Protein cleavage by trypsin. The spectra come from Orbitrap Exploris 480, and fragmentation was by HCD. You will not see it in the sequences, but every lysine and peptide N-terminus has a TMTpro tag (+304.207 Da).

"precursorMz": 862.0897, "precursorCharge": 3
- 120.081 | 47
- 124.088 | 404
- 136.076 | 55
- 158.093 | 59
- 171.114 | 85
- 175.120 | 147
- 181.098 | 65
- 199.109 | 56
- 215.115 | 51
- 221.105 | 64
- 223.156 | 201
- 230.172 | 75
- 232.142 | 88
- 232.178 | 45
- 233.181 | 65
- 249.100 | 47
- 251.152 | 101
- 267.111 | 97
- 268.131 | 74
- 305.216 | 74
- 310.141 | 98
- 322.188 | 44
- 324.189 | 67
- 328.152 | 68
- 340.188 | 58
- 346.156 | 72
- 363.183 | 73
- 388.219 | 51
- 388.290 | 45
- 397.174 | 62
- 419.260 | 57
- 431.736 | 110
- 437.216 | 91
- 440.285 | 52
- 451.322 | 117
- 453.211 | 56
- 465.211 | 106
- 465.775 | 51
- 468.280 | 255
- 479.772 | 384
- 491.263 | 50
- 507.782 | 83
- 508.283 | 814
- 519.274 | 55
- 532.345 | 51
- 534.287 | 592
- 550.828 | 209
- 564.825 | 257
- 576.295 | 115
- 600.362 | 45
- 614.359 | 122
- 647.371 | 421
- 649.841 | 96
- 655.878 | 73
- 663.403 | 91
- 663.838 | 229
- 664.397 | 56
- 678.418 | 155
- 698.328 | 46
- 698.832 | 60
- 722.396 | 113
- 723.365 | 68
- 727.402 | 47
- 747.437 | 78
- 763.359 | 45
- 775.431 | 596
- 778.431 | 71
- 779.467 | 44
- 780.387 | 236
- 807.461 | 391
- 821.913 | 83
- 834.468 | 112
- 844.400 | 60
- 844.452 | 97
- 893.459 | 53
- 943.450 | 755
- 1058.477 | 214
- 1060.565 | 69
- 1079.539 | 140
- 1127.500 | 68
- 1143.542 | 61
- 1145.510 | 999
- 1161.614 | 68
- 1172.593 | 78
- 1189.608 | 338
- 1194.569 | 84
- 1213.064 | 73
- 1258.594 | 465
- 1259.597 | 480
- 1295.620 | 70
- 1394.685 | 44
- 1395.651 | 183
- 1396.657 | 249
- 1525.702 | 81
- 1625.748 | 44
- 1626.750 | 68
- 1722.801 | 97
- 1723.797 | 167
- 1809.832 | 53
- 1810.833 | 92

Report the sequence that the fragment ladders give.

The neutral mass is 2583.247 Da for the 3+ precursor at m/z 862.0897.

Starting from water plus a proton (19.018), the y series reads from the C-terminus:
y1 175.120: +156.102 = R
y2 232.142: +57.022 = G
y3 363.183: +131.041 = M
y? 519.274: +156.091 = a mass that would fit R, or G + V
y? 576.295: +57.021 = G
y? 723.365: +147.070 = F
y? 780.387: +57.022 = G
y? 943.450: +163.063 = Y
y? 1058.477: +115.027 = D
y? 1145.510: +87.033 = S
y? 1258.594: +113.084 = L/I
y? 1395.651: +137.057 = H
y? 1625.748: +230.097 = a mass that would fit E + T, or M + V
y? 1722.801: +97.053 = P
y? 1809.832: +87.031 = S
Subtracting the last y ion from MH+: 774.42 = a gap of unknown composition

Here is the b series, read from the N-terminus and starting from a proton (1.007):
b1 419.260: +418.253 = N with the terminal +304.21
b2 534.287: +115.027 = D
b3 647.371: +113.084 = L/I
b4 775.431: +128.060 = Q
b? 1060.565: +285.134 = a mass that would fit E + R, or V + W
b? 1189.608: +129.043 = E

Across the two ladders, b 1060.565 to the complement of y 1625.748: 101.05 = T

So far the sequence reads NDLQSPTEHLSDYGFG[156.091 Da]MGR, with masses in place of the unread parts. Mass does not tell L from I, so L stands for either.

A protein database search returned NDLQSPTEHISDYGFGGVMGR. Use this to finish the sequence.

156.091 = GV (calculated 156.090)
Total: 2583.235 Da calculated, 2583.247 Da from the precursor.

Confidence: 99%
Fragment ions:
m/z 120.081: Imm-F
m/z 136.076: Imm-Y
m/z 158.093: y1-NH3
m/z 171.114: internal PT-CO
m/z 175.120: y1
m/z 181.098: internal PT-H2O
m/z 199.109: internal PT
m/z 215.115: y2-NH3
m/z 223.156: internal HI-CO
m/z 232.142: y2
m/z 249.100: internal EH-H2O
m/z 251.152: internal HI
m/z 267.111: internal EH
m/z 305.216: whole tag
m/z 310.141: internal PTE-H2O
m/z 328.152: internal PTE
m/z 346.156: y3-NH3
m/z 363.183: y3
m/z 419.260: b1
m/z 453.211: internal HISD
m/z 465.211: internal PTEH
m/z 519.274: y5
m/z 534.287: b2
m/z 576.295: y6
m/z 647.371: b3
m/z 663.838: b9(2+)
m/z 698.328: y13(2+)
m/z 698.832: y13(2+) iso1
m/z 723.365: y7
m/z 747.437: a4
m/z 763.359: y8-NH3
m/z 775.431: b4
m/z 780.387: y8
m/z 844.452: b5-H2O
m/z 943.450: y9
m/z 1058.477: y10
m/z 1060.565: b7
m/z 1127.500: y11-H2O
m/z 1145.510: y11
m/z 1161.614: a8
m/z 1189.608: b8
m/z 1258.594: y12
m/z 1259.597: y12 iso1
m/z 1395.651: y13
m/z 1396.657: y13 iso1
m/z 1625.748: y15
m/z 1626.750: y15 iso1
m/z 1722.801: y16
m/z 1723.797: y16 iso1
m/z 1809.832: y17
m/z 1810.833: y17 iso1